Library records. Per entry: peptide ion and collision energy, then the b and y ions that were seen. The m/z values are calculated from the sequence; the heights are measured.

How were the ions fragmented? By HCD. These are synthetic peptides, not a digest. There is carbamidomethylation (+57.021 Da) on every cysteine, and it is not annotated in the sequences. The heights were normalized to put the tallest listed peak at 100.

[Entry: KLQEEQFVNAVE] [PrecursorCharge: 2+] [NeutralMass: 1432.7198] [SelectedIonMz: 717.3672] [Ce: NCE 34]
#ProductMz | intensity | ion
148.060 | 68 | y1
242.186 | 8 | b2
247.129 | 70 | y2
318.166 | 4 | y3
370.245 | 15 | b3
378.698 | 14 | b6++
452.232 | 24 | b7++
499.287 | 9 | b4
501.766 | 15 | b8++
531.277 | 2 | y5
558.788 | 9 | b9++
594.306 | 100 | b10++
628.330 | 15 | b5
643.841 | 2 | b11++
756.389 | 52 | b6
903.457 | 74 | b7
1002.525 | 34 | b8
1116.568 | 16 | b9
1187.605 | 26 | b10

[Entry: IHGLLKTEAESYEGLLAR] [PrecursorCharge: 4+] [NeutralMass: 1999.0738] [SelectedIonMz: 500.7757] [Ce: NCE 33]
#ProductMz | intensity | ion
175.119 | 26 | y1
180.124 | 4 | y3++
236.666 | 3 | y4++
246.156 | 39 | y2
251.150 | 36 | b2
308.172 | 6 | b3
359.240 | 88 | y3
421.256 | 12 | b4
446.766 | 3 | b8++
472.324 | 14 | y4
482.285 | 3 | b9++
529.346 | 100 | y5
546.806 | 7 | b10++
590.322 | 16 | b11++
658.388 | 28 | y6
671.854 | 5 | b12++
764.886 | 7 | b14++
892.525 | 3 | b8
963.562 | 3 | b9
1092.605 | 5 | b10
1179.637 | 6 | b11

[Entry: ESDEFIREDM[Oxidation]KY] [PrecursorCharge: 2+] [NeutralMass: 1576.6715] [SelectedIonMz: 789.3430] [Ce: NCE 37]
#ProductMz | intensity | ion
182.081 | 9 | y1
217.082 | 16 | b2
310.176 | 28 | y2
332.109 | 27 | b3
457.212 | 12 | y3
461.151 | 15 | b4
559.271 | 2 | y8++
608.220 | 7 | b5
623.792 | 3 | y9++
698.806 | 2 | b11++
857.382 | 9 | y6
877.405 | 14 | b7
970.466 | 8 | y7
1006.448 | 8 | b8
1117.535 | 14 | y8
1121.475 | 100 | b9
1246.577 | 4 | y9
1268.510 | 5 | b10
1361.604 | 3 | y10

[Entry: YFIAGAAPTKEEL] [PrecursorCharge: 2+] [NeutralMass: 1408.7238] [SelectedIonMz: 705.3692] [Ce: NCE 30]
#ProductMz | intensity | ion
132.102 | 6 | y1
311.139 | 100 | b2
424.223 | 22 | b3
495.260 | 5 | b4
518.282 | 9 | y4
550.303 | 1 | y11++
552.282 | 2 | b5
619.330 | 3 | y5
623.319 | 4 | b6
694.356 | 3 | b7
716.383 | 46 | y6
787.420 | 17 | y7
858.457 | 5 | y8
915.478 | 24 | y9
986.515 | 29 | y10
1099.599 | 12 | y11
1149.594 | 3 | b11
1246.668 | 1 | y12
1278.636 | 3 | b12

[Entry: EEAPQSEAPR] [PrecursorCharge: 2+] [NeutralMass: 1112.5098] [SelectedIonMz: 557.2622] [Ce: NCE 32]
#ProductMz | intensity | ion
175.119 | 8 | y1
259.092 | 16 | b2
272.172 | 15 | y2
330.130 | 3 | b3
343.209 | 13 | y3
344.175 | 2 | y6++
392.701 | 100 | y7++
428.220 | 11 | y8++
472.251 | 2 | y4
559.283 | 36 | y5
687.342 | 19 | y6
784.395 | 63 | y7
855.432 | 17 | y8

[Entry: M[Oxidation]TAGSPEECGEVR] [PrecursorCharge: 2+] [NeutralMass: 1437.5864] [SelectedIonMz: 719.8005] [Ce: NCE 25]
#ProductMz | intensity | ion
175.119 | 4 | y1
249.090 | 44 | b2
274.187 | 6 | y2
320.127 | 17 | b3
377.149 | 7 | b4
460.251 | 5 | y4
464.181 | 23 | b5
488.214 | 16 | y8++
531.730 | 4 | y9++
595.759 | 6 | y11++
620.282 | 9 | y5
646.283 | 2 | y12++
690.276 | 2 | b7
749.325 | 8 | y6
819.319 | 2 | b8
878.367 | 3 | y7
975.420 | 100 | y8
1062.452 | 15 | y9
1119.474 | 49 | y10
1165.414 | 2 | b11
1190.511 | 28 | y11
1291.558 | 3 | y12

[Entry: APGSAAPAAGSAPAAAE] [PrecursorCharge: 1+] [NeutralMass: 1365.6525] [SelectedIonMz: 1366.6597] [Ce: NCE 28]
#ProductMz | intensity | ion
169.097 | 2 | b2
313.151 | 5 | b4
384.188 | 25 | b5
455.225 | 45 | b6
458.225 | 47 | y5
529.262 | 11 | y6
552.278 | 15 | b7
616.294 | 1 | y7
623.315 | 36 | b8
673.315 | 4 | y8
694.352 | 51 | b9
744.352 | 8 | y9
751.373 | 14 | b10
838.405 | 29 | b11
909.442 | 84 | b12
912.442 | 100 | y11
983.479 | 16 | y12
1006.495 | 3 | b13
1054.516 | 2 | y13
1077.532 | 12 | b14
1148.569 | 17 | b15
1198.570 | 6 | y15
1219.607 | 13 | b16
1295.623 | 6 | y16

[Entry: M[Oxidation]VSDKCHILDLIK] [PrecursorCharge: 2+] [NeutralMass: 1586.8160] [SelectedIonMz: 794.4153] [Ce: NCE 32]
#ProductMz | intensity | ion
147.113 | 41 | y1
247.111 | 27 | b2
260.197 | 31 | y2
334.143 | 11 | b3
373.281 | 28 | y3
437.681 | 6 | b7++
449.170 | 10 | b4
488.308 | 21 | y4
494.223 | 12 | b8++
550.765 | 6 | b9++
570.334 | 5 | y9++
601.392 | 18 | y5
608.278 | 100 | b10++
664.820 | 24 | b11++
671.363 | 27 | y11++
714.476 | 9 | y6
720.898 | 7 | y12++
851.535 | 14 | y7
874.355 | 12 | b7
987.439 | 13 | b8
1011.566 | 19 | y8
1100.523 | 5 | b9
1139.661 | 7 | y9
1215.550 | 11 | b10
1254.688 | 10 | y10
1328.634 | 9 | b11
1341.719 | 18 | y11

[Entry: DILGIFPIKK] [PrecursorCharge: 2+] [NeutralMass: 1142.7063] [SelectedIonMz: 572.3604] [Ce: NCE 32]
#ProductMz | intensity | ion
147.113 | 8 | y1
229.118 | 82 | b2
275.208 | 14 | y2
342.202 | 10 | b3
373.252 | 3 | y6++
388.292 | 2 | y3
399.224 | 24 | b4
401.763 | 7 | y7++
458.305 | 45 | y8++
485.345 | 48 | y4
512.308 | 4 | b5
514.847 | 2 | y9++
632.413 | 42 | y5
659.376 | 1 | b6
745.497 | 13 | y6
802.519 | 100 | y7
915.603 | 62 | y8

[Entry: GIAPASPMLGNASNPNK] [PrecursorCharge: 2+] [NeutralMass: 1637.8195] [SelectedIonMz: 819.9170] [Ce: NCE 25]
#ProductMz | intensity | ion
171.113 | 5 | b2
242.150 | 4 | b3
339.203 | 1 | b4
358.208 | 5 | y3
410.240 | 2 | b5
472.251 | 1 | y4
497.272 | 9 | b6
559.283 | 2 | y5
571.785 | 6 | y11++
615.301 | 7 | y12++
630.321 | 1 | y6
699.346 | 100 | y14++
734.864 | 32 | y15++
744.363 | 1 | y7
801.385 | 9 | y8
838.449 | 2 | b9
914.469 | 4 | y9
1045.510 | 2 | y10
1142.562 | 34 | y11
1229.594 | 10 | y12
1300.631 | 3 | y13
1397.684 | 12 | y14

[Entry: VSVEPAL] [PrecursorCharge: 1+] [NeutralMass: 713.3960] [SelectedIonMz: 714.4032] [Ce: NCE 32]
#ProductMz | intensity | ion
132.102 | 1 | y1
187.108 | 12 | b2
203.139 | 18 | y2
286.176 | 5 | b3
300.192 | 100 | y3
415.219 | 8 | b4
429.234 | 4 | y4

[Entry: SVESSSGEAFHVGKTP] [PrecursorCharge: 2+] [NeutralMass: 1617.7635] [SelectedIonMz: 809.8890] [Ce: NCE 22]
#ProductMz | intensity | ion
116.071 | 2 | y1
187.108 | 5 | b2
217.118 | 7 | y2
316.150 | 5 | b3
345.213 | 2 | y3
402.235 | 11 | y4
403.182 | 3 | b4
501.303 | 5 | y5
608.801 | 2 | y12++
638.362 | 5 | y6
652.318 | 7 | y13++
701.833 | 13 | b14++
716.839 | 14 | y14++
752.357 | 100 | b15++
763.310 | 3 | b8
785.430 | 3 | y7
834.348 | 2 | b9
856.468 | 3 | y8
981.416 | 2 | b10
985.510 | 1 | y9
1042.532 | 3 | y10
1118.475 | 4 | b11
1129.564 | 4 | y11
1216.596 | 3 | y12
1217.543 | 9 | b12
1274.565 | 1 | b13
1303.628 | 3 | y13
1402.660 | 3 | b14
1432.670 | 1 | y14

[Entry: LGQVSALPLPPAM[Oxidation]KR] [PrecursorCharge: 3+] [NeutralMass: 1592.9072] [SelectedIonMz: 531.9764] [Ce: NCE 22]
#ProductMz | intensity | ion
171.113 | 9 | b2
299.171 | 38 | b3
358.200 | 49 | y6++
398.240 | 15 | b4
463.268 | 38 | y8++
485.272 | 3 | b5
519.810 | 12 | y9++
555.329 | 18 | y10++
556.309 | 7 | b6
598.845 | 100 | y11++
618.339 | 9 | y5
648.379 | 70 | y12++
669.393 | 12 | b7
712.408 | 13 | y13++
715.392 | 30 | y6
740.919 | 40 | y14++
766.446 | 4 | b8
828.476 | 1 | y7
879.530 | 6 | b9
925.529 | 10 | y8

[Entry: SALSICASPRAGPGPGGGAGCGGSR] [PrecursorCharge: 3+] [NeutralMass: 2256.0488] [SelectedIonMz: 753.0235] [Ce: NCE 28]
#ProductMz | intensity | ion
159.076 | 7 | b2
175.119 | 2 | y1
272.160 | 9 | b3
359.193 | 10 | b4
361.156 | 1 | y8++
466.704 | 6 | y11++
472.277 | 1 | b5
543.741 | 3 | y13++
572.252 | 2 | y14++
593.246 | 2 | y6
734.347 | 32 | y17++
777.863 | 36 | y18++
813.382 | 39 | y19++
835.348 | 3 | y10
893.397 | 100 | y20++
932.400 | 3 | y11
949.939 | 31 | y21++
989.422 | 1 | y12
993.455 | 40 | y22++
1049.997 | 6 | y23++
1143.496 | 2 | y14
1171.589 | 1 | b12